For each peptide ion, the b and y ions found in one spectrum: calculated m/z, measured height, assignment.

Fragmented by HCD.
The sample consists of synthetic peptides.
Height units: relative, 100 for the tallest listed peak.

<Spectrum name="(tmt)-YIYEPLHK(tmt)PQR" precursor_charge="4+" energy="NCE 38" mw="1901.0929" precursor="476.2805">
<productMz>506.318 447.777 393.234 552.846 669.381 400.230 798.424 504.319 379.248 175.119 617.367 757.488 298.854 894.547 303.178 368.900 698.899 1008.560 200.619</productMz>
<RelativeIntensity>100 67 64 64 45 37 29 26 22 18 4 4 3 3 2 2 2 2 1</RelativeIntensity>
<ann>"b2" "y5^2" "b1" "y7^2" "b3" "y3" "b4" "y6^2" "y4^2" "y1" "y8^2" "y4" "y5^3" "y5" "y2" "y7^3" "y9^2" "b6" "y3^2"</ann>
</Spectrum>

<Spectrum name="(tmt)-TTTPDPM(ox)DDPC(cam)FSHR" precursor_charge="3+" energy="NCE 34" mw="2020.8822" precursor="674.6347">
<productMz>745.393 803.362 533.313 402.185 639.255 175.119 546.278 1033.416 399.210 706.309 432.266 918.389 331.218 312.178 459.698 590.729 1219.535 1180.451 353.658 517.211 1104.508 1277.504</productMz>
<RelativeIntensity>100 67 37 33 32 11 11 11 10 9 7 6 5 4 3 3 3 2 1 1 1 1</RelativeIntensity>
<ann>"b5" "y6" "b3" "y6^2" "y10^2" "y1" "y4" "y8" "y3" "y5" "b2" "y7" "b1" "y2" "y7^2" "y9^2" "b9" "y9" "y5^2" "y8^2" "b8" "y10"</ann>
</Spectrum>

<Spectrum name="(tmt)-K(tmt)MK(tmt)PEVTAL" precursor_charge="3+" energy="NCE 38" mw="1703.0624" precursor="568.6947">
<productMz>651.415 538.367 751.473 700.949 132.102 203.139 786.991 294.218 359.738 587.428 629.350 304.187 986.608 1117.649</productMz>
<RelativeIntensity>100 73 57 54 49 38 19 16 11 8 8 5 3 3</RelativeIntensity>
<ann>"b5^2" "b3^2" "b7^2" "b6^2" "y1" "y2" "b8^2" "b1^2" "b2^2" "b1" "y6" "y3" "y7" "y8"</ann>
</Spectrum>

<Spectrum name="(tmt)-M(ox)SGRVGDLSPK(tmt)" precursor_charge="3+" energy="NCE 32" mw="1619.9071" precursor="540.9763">
<productMz>474.742 473.328 673.445 579.346 560.361 622.862 237.168 376.276 531.284 280.684 339.184 574.800 845.493 944.561 377.206 394.739 788.472 464.238</productMz>
<RelativeIntensity>100 87 64 30 27 21 20 12 10 7 7 6 4 4 3 3 2 1</RelativeIntensity>
<ann>"b7^2" "y2" "y4" "y9^2" "y3" "y10^2" "y2^2" "y1" "b8^2" "y3^2" "b4^2" "b9^2" "y6" "y7" "b1" "y5^2" "y5" "b2"</ann>
</Spectrum>

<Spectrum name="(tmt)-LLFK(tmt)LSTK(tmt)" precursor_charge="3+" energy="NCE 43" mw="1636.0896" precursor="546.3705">
<productMz>343.254 376.276 564.355 456.338 677.440 477.323 603.407 591.387 647.929 517.852 480.836 580.894 537.378 960.665 1034.697 1181.766 631.418</productMz>
<RelativeIntensity>100 65 64 59 57 29 28 24 21 17 15 8 6 4 4 4 2</RelativeIntensity>
<ann>"b1" "y1" "y3" "b2" "y4" "y2" "b3" "y6^2" "y7^2" "y5^2" "b4^2" "b6^2" "b5^2" "b4" "y5" "y6" "b7^2"</ann>
</Spectrum>

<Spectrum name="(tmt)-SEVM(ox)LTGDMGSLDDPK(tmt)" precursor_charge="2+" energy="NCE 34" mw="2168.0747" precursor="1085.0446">
<productMz>473.328 446.245 545.313 588.355 376.276 692.349 1078.529 317.202 1091.560 805.433 906.480 960.520 1263.609 1696.761 703.382</productMz>
<RelativeIntensity>100 9 9 8 6 4 4 3 3 2 2 2 2 2 1</RelativeIntensity>
<ann>"y2" "b2" "b3" "y3" "y1" "b4" "b8" "b1" "y8" "b5" "b6" "y7" "y10" "b14" "y4"</ann>
</Spectrum>

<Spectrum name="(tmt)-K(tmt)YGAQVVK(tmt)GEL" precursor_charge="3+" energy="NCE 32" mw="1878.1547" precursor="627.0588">
<productMz>503.808 553.342 774.492 602.876 675.424 439.779 404.260 873.561 294.218 375.749 587.428 878.550 1001.619 1006.609 1105.677 1204.745 1129.678 1292.741 807.513 1072.656 781.505 132.102 750.491</productMz>
<RelativeIntensity>100 63 41 35 33 28 20 16 13 10 8 7 7 7 7 5 4 4 3 3 2 1 1</RelativeIntensity>
<ann>"b5^2" "b6^2" "y5" "b7^2" "y4" "b4^2" "b3^2" "y6" "b1^2" "b2^2" "b1" "b4" "y7" "b5" "b6" "b7" "y9" "y10" "b3" "y8" "b8^2" "y1" "b2"</ann>
</Spectrum>